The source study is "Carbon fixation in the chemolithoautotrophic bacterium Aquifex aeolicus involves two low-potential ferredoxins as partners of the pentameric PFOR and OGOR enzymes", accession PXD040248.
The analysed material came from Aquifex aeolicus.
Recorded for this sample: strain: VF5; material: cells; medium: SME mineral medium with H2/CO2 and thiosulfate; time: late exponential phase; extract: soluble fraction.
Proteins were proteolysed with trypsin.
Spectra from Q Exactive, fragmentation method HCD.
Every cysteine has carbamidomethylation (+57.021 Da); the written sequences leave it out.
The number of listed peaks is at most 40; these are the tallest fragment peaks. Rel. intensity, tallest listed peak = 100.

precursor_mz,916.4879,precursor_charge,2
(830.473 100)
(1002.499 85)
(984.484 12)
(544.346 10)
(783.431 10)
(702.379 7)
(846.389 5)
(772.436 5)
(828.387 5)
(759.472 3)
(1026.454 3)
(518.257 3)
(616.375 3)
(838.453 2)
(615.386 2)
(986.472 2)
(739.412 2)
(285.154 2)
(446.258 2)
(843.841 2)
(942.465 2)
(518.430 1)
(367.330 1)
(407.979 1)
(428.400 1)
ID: (ac)-MMEWILRDILRTGR
Conf.: weak, 60%
Neutral mass: 1830.961 Da
Marked peaks:
830.473  y7
846.389  b6
1002.499  b7
828.387  b6-H2O
984.484  b7-H2O